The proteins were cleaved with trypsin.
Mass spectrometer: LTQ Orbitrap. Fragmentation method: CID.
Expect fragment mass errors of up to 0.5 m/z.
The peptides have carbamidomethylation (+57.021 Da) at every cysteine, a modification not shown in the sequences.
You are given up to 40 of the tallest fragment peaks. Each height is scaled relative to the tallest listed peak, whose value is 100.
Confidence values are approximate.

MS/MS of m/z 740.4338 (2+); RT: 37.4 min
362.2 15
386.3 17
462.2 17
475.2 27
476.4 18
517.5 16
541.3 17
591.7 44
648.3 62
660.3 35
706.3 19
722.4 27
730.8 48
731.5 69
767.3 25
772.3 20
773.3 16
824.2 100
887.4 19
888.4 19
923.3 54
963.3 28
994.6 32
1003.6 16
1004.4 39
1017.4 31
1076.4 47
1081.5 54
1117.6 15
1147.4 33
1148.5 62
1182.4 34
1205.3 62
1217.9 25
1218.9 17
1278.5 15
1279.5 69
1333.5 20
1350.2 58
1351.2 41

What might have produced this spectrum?
1. AIITSAVGHLLEQK 99%

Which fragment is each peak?
462.2 is y8²⁺, 541.3 is y10²⁺, 591.7 is y11²⁺, 648.3 is y12²⁺, 731.5 is p-H2O²⁺, 767.3 is y6, 824.2 is y7, 923.3 is y8, 963.3 is b10, 994.6 is y9, 1076.4 is b11, 1081.5 is y10, 1182.4 is y11, 1205.3 is b12, 1278.5 is y12-NH3, 1333.5 is b13